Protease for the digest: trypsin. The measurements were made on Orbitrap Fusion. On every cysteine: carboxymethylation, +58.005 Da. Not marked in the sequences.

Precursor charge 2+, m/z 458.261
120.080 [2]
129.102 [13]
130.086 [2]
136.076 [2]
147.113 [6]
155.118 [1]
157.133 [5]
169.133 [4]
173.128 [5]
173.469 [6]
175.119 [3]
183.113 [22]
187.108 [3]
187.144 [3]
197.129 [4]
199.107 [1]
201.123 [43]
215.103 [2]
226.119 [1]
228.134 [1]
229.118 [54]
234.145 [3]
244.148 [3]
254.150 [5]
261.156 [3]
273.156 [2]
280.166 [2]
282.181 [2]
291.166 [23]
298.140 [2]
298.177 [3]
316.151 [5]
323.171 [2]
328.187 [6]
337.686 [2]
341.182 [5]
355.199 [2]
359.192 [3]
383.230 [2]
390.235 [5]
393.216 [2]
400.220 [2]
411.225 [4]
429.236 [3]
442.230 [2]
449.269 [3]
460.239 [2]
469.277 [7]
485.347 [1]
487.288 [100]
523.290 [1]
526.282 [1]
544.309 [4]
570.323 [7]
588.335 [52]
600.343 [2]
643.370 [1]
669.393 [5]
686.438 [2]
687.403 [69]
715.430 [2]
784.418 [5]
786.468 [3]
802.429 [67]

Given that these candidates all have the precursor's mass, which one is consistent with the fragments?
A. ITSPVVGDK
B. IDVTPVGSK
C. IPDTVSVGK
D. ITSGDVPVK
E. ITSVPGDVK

B, IDVTPVGSK.

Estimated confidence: 0.99
Marked peaks: y1-H2O (129.102), y1-NH3 (130.086), y1 (147.113), PV-CO internal (169.133), y4-NH3 2+ (187.108), PV internal (197.129), TP internal (199.107), a2 (201.123), DV internal (215.103), b2 (229.118), y2 (234.145), y5 2+ (244.148), PVG internal (254.150), y3-H2O (273.156), VTP-H2O internal (280.166), y3 (291.166), DVT-H2O internal (298.140), VTP internal (298.177), DVT internal (316.151), b3 (328.187), PVGS internal (341.182), TPVG internal (355.199), y4 (390.235), b4-H2O (411.225), b4 (429.236), y5-H2O (469.277), y5 (487.288), b5 (526.282), y6-H2O (570.323), y6 (588.335), y7-H2O (669.393), y7 (687.403), y8-H2O (784.418), y8 (802.429)